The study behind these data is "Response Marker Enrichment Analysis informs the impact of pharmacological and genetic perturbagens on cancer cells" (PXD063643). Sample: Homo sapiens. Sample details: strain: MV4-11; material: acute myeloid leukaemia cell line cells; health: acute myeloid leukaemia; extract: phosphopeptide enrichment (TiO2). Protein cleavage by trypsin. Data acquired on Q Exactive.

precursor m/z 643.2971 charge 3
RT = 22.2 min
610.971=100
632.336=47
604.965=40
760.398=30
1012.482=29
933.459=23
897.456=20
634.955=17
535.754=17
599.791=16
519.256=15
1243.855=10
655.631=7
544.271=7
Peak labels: y4+ = 519.256; b11-H3PO4++ = 535.754; b12-H3PO4++ = 599.791; y5+ = 632.336; y6+ = 760.398; y7+ = 897.456; b10-H3PO4+ = 933.459; y8+ = 1012.482
First choice: GS[Phospho]RGPGNPLDHQITNER (90%)
Mods: phosphorylation on S2 | Elemental formula: C75H123N28O30P | Error: -0.1 ppm | Matched intensity: 52% | Cleavages seen: 5 of 16 | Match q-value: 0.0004 | Protein match: Melanoma inhibitory activity protein 2 (MIA2, Q96PC5) | Species: Homo sapiens | Neutral mass: 1926.869 Da | Order not shown by the fragments: G1-L9, T14-R17